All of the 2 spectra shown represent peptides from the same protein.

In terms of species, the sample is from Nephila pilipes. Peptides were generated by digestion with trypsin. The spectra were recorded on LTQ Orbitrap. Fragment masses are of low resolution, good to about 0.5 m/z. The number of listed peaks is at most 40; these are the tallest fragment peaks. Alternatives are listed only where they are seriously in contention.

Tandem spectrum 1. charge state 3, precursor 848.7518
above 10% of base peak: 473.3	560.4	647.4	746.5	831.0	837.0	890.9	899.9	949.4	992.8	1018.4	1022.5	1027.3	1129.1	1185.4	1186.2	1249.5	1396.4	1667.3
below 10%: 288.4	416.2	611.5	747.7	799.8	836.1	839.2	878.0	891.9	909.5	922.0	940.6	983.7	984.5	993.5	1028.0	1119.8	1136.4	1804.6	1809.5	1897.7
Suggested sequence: GGLGNM(+15.99)ESFINIFSDSLVSSGQIR
Assignment confidence: confident, 99%
Matched peaks:
mz,ion
949.4,b18++
647.4,y6
890.9,b17-H2O++
746.5,y7
992.8,b19++
1185.4,b23++
473.3,y4
1027.3,b20-H2O++
899.9,b17++
560.4,y5
1129.1,b22++
1249.5,b12
1022.5,b10
1396.4,b13
940.6,b18-H2O++
288.4,y2
747.7,y7 13C
1136.4,b11
799.8,b15++
909.5,b9
416.2,y3

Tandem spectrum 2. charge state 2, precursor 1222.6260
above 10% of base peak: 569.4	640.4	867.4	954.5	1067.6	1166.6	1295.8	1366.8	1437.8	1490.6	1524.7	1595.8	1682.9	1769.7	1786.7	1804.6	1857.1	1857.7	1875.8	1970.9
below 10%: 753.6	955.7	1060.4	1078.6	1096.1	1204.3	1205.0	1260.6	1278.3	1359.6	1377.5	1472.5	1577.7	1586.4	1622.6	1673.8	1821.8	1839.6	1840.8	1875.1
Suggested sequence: GPVGYGGSSSASAAEVISNLAPSIPR
Assignment confidence: confident, 99%
Matched peaks:
mz,ion
569.4,y5
1875.8,b21
1857.7,b21-H2O
954.5,y9
1067.6,y10
640.4,y6
1490.6,b17
1804.6,b20
1366.8,y13
1786.7,b20-H2O
1524.7,y15
1769.7,y18
1970.9,y21
1295.8,y12
1166.6,y11
1595.8,y16
1682.9,y17
1857.1,y19
867.4,y8
1437.8,y14
1377.5,b16
1472.5,b17-H2O
1278.3,b15
955.7,y9 13C
1096.1,y23++
753.6,y7
1260.6,b15-H2O
1673.8,b19-H2O
1060.4,b13-H2O
1359.6,b16-H2O
1577.7,b18
1078.6,b13

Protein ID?
Major ampullate spidroin 3B variant 1 (MaSp3B1, A0A8X6QY90).

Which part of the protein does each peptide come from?
GGLGNMESFINIFSDSLVSSGQIR (30-53), GPVGYGGSSSASAAEVISNLAPSIPR (1058-1083).

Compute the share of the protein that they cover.
They cover 50 of 1168 residues (4%).